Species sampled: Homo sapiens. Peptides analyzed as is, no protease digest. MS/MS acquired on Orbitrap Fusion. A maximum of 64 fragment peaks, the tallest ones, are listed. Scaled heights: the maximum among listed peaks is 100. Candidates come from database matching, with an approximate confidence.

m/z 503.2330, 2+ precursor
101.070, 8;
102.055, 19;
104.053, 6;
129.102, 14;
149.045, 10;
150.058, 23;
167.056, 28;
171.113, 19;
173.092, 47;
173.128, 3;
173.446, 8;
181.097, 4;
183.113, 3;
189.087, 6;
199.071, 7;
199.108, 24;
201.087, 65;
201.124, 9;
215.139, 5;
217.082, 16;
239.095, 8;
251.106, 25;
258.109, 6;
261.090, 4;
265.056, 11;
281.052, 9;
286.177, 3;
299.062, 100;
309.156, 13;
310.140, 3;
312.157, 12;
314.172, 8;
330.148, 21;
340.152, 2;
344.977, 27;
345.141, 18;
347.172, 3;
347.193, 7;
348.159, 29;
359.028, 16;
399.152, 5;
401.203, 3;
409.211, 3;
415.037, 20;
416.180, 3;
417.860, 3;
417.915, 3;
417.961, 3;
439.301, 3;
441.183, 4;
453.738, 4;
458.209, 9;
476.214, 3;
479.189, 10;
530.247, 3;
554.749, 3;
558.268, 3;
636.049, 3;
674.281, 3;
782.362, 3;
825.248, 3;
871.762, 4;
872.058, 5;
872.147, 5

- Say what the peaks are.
  - 101.070: Imm-Q
- 102.055: Imm-E
- 104.053: Imm-M
- 150.058: y1
- 173.092: a2
- 201.087: b2
- 251.106: y2
- 286.177: a3
- 314.172: b3
- 330.148: y3-18
- 345.141: internal SEQ
- 348.159: y3
- 401.203: b4
- 458.209: y4-18
- 476.214: y4
- 530.247: b5
- 674.281: y6-18

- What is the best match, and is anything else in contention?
  AEISEQPTM [0.99]

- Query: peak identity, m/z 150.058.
  The peak at m/z 150.058 is assigned to y1, which represents the last residue (M), charge 1+.

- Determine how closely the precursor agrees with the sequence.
  Taking 503.2315 as the calculated m/z, the error equals +3.0 ppm.

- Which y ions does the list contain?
  y1, y2, y3 and y4.

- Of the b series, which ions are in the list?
  b2, b3, b4 and b5.